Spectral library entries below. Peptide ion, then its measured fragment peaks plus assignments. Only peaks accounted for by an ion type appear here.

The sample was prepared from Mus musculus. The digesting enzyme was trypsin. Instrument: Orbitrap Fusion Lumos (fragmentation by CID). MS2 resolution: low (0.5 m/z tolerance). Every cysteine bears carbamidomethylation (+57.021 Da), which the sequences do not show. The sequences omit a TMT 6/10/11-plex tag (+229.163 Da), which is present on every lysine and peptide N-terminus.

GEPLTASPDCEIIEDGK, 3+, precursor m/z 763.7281
376.28=25 [y1] 433.29=68 [y2] 548.26=76 [y3]
626.33=34 [b4] 677.28=83 [y4] 678.39=33 [y4 isotope]
693.70=28 [b11++ or y10-H2O++] 727.50=27 [b5] 746.40=80 [y11++]
750.82=57 [b12++] 790.43=65 [y5] 791.47=23 [y5 isotope]
798.45=85 [b6] 799.48=48 [b6 isotope] 807.07=96 [b13++]
885.50=100 [b7] 886.43=38 [b7 isotope] 957.84=26 [b16++]
Conf.: very strong, 99%

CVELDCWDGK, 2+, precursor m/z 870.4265
433.26=70 [y2] 618.30=28 [b3] 731.37=19 [b4]
846.37=67 [b5] 847.42=24 [b5 isotope] 861.54=30 [parent-H2O++]
894.39=46 [y5] 1009.39=18 [y6] 1122.57=37 [y7]
1251.52=18 [y8] 1307.52=100 [b8] 1308.49=22 [b8 isotope]
1350.58=17 [y9]
Conf.: very strong, 99%